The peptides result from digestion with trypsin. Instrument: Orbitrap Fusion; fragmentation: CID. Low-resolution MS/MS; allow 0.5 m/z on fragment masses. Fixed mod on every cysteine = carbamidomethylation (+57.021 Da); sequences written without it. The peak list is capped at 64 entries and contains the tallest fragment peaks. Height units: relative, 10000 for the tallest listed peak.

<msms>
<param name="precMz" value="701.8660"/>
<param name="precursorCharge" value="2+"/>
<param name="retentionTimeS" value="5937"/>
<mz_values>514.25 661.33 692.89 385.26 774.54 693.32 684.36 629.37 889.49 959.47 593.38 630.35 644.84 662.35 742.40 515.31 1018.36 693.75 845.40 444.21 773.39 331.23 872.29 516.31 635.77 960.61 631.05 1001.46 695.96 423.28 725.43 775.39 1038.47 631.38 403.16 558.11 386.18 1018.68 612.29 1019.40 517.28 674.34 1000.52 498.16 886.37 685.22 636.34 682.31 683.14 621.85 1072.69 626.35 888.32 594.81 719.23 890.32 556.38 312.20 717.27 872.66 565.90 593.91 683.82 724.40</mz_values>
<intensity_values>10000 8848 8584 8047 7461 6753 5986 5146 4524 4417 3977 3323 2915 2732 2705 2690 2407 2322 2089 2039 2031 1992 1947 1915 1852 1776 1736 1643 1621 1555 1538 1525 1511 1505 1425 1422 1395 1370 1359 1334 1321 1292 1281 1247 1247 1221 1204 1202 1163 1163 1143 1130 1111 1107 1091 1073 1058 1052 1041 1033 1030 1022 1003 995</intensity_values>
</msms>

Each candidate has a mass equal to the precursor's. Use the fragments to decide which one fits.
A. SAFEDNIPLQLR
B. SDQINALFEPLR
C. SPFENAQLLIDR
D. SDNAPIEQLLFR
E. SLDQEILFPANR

Choice B (SDQINALFEPLR).

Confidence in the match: 0.99
What each peak is: 385.26 y3 | 514.25 y4 | 661.33 y5 | 774.54 y6 | 845.40 y7 | 423.28 y7(2+) | 959.47 y8 | 1072.69 y9 | 331.23 b3 | 444.21 b4 | 558.11 b5 | 629.37 b6 | 742.40 b7 | 889.49 b8 | 1018.36 b9 | 612.29 b6-NH3 | 724.40 b7-H2O | 725.43 b7-NH3 | 1000.52 b9-H2O | 1001.46 b9-NH3 | 692.89 precursor-H2O(2+) | 386.18 y3 iso1 | 515.31 y4 iso1 | 662.35 y5 iso1 | 775.39 y6 iso1 | 890.32 b8 iso1 | 960.61 y8 iso1